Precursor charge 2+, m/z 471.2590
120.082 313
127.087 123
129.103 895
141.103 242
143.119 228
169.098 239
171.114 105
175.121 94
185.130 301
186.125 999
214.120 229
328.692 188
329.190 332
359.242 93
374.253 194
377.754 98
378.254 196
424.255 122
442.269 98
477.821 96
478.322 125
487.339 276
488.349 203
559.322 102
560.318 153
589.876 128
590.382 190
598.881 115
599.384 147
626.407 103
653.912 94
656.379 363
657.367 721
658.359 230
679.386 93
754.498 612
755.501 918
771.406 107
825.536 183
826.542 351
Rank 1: GLDPAVVDR
Match probability: 0.90
Elemental formula: C40H68N12O14
Theoretical neutral mass: 940.4978 Da
Mass error: +6.0 ppm
Intensity explained: 11%
Protein: Glutamine-dependent NAD(+) synthetase (nadE, A0A4P6HKA6)
Peak assignments:
- a2, 143.119
- b2, 171.114
- y1, 175.121
- y6^2+, 328.692
- y5, 559.322
- y6, 656.379
- y7, 771.406
Apparently also in the isolation window: NVEIKAPGIIARK, 3+, precursor 470.30. Ions: b2 214.120, y3 374.253, y4 487.339, y7 754.498, y8 825.536

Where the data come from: Conditions of this sample: material: cells; genotype: wild type; treatment: electron donor: ethanol; dose: 20 mM; medium: sulfate basal medium with cobalt and vitamin B12; time: mid-exponential phase. enzyme=trypsin. The spectra come from Orbitrap Exploris 480, and fragmentation was by HCD.